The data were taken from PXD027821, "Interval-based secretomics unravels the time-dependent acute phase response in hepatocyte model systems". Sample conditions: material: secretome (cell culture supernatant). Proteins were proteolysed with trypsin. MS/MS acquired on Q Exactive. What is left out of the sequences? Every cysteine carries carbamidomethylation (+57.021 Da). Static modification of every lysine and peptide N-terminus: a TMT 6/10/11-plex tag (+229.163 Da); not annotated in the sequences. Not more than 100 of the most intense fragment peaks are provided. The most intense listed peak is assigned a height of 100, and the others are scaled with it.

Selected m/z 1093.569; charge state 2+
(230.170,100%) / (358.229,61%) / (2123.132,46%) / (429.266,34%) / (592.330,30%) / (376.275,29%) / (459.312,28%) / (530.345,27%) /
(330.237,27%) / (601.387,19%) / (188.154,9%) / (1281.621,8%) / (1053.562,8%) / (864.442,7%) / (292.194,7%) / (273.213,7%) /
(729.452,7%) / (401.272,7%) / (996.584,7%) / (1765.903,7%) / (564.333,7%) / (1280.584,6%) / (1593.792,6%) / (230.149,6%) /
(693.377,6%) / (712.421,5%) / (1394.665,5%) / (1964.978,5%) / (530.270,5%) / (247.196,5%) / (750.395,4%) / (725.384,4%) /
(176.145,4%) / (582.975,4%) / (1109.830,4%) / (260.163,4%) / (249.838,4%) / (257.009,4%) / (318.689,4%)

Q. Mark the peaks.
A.
| m/z | ion |
|---|---|
| 230.170 | whole tag |
| 358.229 | b1 |
| 429.266 | b2 |
| 592.330 | b3 |
| 376.275 | y1 |
| 459.312 | y2-CH4SO |
| 330.237 | a1 |
| 601.387 | y4-CH4SO |
| 864.442 | b6 |
| 401.272 | a2 |
| 564.333 | a3 |
| 693.377 | b4 |
| 750.395 | b5 |

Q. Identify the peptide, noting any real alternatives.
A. QAYTGNNSSQIQAAM[Oxidation]K - 99%

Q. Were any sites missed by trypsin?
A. Zero missed sites.

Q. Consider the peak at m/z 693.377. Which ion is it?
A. The annotation at m/z 693.377 is b4, which stands for the first 4 residues (QAYT), charge 1+.